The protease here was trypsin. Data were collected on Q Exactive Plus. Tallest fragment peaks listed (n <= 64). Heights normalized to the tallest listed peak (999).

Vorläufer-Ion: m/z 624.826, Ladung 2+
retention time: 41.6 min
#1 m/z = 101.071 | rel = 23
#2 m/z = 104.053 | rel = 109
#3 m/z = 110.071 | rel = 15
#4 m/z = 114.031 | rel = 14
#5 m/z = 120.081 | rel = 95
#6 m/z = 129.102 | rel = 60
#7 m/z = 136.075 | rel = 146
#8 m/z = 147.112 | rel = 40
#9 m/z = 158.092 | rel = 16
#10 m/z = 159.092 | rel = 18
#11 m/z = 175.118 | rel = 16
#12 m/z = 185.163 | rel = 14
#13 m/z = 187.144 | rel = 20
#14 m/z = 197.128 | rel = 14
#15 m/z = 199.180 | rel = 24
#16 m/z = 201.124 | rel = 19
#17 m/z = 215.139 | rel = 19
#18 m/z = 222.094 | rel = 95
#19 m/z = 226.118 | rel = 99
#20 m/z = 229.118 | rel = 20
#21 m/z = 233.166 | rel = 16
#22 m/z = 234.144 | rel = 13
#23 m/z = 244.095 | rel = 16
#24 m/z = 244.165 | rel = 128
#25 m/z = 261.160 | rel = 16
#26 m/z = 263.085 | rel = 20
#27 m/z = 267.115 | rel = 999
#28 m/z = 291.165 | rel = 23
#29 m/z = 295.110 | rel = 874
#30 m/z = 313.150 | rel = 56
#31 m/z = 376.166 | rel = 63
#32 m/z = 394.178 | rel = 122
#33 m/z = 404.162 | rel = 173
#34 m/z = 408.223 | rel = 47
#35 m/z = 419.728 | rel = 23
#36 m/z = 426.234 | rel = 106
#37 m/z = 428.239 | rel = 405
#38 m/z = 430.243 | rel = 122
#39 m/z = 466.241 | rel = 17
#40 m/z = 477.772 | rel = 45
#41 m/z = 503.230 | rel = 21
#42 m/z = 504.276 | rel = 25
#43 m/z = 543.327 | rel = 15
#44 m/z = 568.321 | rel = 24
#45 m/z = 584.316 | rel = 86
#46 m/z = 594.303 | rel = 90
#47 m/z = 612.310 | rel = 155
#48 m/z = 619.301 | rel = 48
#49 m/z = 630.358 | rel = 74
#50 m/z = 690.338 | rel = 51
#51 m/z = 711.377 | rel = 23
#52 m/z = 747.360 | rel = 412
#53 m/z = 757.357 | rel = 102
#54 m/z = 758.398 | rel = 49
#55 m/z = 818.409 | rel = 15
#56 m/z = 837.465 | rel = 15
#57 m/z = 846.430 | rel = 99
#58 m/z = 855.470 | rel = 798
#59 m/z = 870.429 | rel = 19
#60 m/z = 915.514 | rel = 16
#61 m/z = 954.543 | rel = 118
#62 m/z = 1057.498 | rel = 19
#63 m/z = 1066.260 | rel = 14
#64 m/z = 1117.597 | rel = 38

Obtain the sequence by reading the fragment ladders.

With a charge of 2+, the precursor at m/z 624.826 amounts to 1247.637 Da as a neutral molecule.

Beginning at water plus a proton (19.018), read the y ions from the C-terminus:
y1 147.112: +128.094 = K
y2 244.165: +97.053 = P
y3 430.243: +186.078 = W
y4 543.327: +113.084 = L/I
y5 630.358: +87.031 = S
y7 855.470: +225.112 = a gap, perhaps P + Q
y8 954.543: +99.073 = V
y9 1117.597: +163.054 = Y
Intact peptide (MH+) less the final y ion: 131.05 = M

b series from the N-terminal end, starting value H+ (1.007):
b2 295.110: +294.103 = a gap, perhaps F + M(+15.99), or M + Y
b3 394.178: +99.068 = V

Putting the steps together: MYV(225.112 Da)SLWPK. This is not a full sequence. Leu and Ile weigh the same, so both are written L.

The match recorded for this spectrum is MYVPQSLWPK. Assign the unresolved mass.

PQ accounts for the 225.112 gap (calc. 225.111).
Peptide mass: 1247.637 Da (calculated).

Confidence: 99%
Ions assigned: 101.07 = Imm-Q; 104.05 = Imm-M; 129.10 = y1-H2O; 136.08 = Imm-Y; 147.11 = y1; 159.09 = Imm-W; 197.13 = internal VP; 201.12 = internal SL; 226.12 = internal PQ; 244.17 = y2; 267.12 = a2; 295.11 = b2; 313.15 = internal PQS; 376.17 = b3-H2O; 394.18 = b3; 419.73 = y7-NH3++; 426.23 = internal PQSL; 428.24 = y7++; 430.24 = y3; 477.77 = y8++; 543.33 = y4; 612.31 = internal PQSLW; 630.36 = y5; 837.47 = y7-H2O; 855.47 = y7; 954.54 = y8; 1117.60 = y9